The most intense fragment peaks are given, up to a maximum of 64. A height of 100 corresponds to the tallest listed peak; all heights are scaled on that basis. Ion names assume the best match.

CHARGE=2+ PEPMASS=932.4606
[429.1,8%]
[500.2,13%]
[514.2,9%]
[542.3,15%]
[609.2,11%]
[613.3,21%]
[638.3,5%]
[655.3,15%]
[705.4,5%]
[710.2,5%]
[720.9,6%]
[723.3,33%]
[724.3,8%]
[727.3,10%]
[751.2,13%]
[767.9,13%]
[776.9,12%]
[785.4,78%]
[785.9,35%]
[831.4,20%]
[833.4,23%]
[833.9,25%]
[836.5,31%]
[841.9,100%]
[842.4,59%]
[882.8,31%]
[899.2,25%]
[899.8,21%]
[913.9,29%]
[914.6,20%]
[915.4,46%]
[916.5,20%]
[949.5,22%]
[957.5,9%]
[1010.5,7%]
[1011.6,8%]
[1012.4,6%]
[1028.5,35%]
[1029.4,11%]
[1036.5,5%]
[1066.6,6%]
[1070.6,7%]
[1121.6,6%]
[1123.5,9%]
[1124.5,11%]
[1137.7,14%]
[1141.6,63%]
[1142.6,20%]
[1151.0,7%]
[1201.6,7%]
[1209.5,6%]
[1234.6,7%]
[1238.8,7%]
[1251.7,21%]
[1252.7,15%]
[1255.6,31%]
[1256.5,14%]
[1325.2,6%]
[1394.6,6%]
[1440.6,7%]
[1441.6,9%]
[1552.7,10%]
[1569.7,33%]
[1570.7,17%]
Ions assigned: 609.2 is y5+, 723.3 is y6+ +N, 836.5 is y7+ +L, 949.5 is y8+ +L, 1137.7 is y10+ +GM, 1251.7 is y11+ +N, 429.1 is b4+, 500.2 is b5+ +A, 613.3 is b6+ +L, 727.3 is b7+ +N, 915.4 is b9+ +GM, 1028.5 is b10+ +L, 1141.6 is b11+ +L, 1255.6 is b12+ +N, 1440.6 is b14+ +GQ, 1569.7 is b15+ +E, 705.4 is y6-H2O+, 1234.6 is y11-NH3+, 710.2 is b7-NH3+, 1010.5 is b10-H2O+, 1123.5 is b11-H2O+, 1552.7 is b15-NH3+, 724.3 is y6+ isotope, 916.5 is b9+ isotope, 1029.4 is b10+ isotope, 1142.6 is b11+ isotope, 1252.7 is y11+ isotope, 1256.5 is b12+ isotope, 1570.7 is b15+ isotope
Candidate: EAIDALNGMLLNGQEIY
Chance of being right: 99%
Formula: C81H130N20O28S; Monoisotopic mass: 1862.9084 Da; Bonds covered: 10 of 16; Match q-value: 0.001; Neutral mass: 1862.907 Da

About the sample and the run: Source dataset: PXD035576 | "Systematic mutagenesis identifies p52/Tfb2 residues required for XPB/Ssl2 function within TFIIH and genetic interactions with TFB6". The sample under study is from Saccharomyces cerevisiae. Recorded for this sample: material: Rad3-protein A immunoprecipitate (TFIIH) from whole-cell extract; medium: CSM minus leucine; extract: IgG pull-down, TEV elution, trypsin digest. The proteins had been digested by trypsin. Data acquired on Orbitrap Eclipse. Fragments were measured at unit resolution, so match them within 0.5 m/z.